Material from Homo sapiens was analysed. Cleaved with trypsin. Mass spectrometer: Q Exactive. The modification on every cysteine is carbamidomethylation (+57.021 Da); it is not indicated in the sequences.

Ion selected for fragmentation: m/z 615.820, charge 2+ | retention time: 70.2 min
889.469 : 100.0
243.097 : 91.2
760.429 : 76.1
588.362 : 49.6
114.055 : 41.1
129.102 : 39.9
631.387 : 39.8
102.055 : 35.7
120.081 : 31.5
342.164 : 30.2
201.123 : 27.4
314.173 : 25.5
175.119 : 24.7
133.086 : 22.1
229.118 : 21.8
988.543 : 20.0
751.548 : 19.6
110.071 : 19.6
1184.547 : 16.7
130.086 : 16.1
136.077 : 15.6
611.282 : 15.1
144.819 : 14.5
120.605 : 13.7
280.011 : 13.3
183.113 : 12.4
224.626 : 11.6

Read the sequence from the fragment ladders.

Precursor m/z 615.820 at 2+ works out to 1229.625 Da neutral mass.

y ions in order from the C-terminus, measured from water plus a proton (19.018):
y1 175.119: +156.101 = R
y 631.387: +456.268 = unidentified residues
y 760.429: +129.042 = E
y 889.469: +129.040 = E
y 988.543: +99.074 = V
Final y -> MH+: 242.09 = perhaps N + Q (order unknown)

Beginning at a proton (1.007), read the b ions from the N-terminus:
b1 114.055: +113.048 = A with the terminal +42.01
b2 243.097: +129.042 = E
b3 342.164: +99.067 = V

Result: [Acetyl]-AEVEE<456.268>R, incomplete where a mass is shown.

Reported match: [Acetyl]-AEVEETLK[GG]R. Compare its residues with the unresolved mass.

456.268: TLK[GG], 456.270 by calculation
Peptide mass: 1229.625 Da (calculated).

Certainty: 0.99
Interpreted peaks:
102.06,immonium E
114.06,b1
175.12,y1
201.12,int EV-CO
229.12,int EV
243.10,b2
314.17,a3
342.16,b3
631.39,y4
760.43,y5
889.47,y6
988.54,y7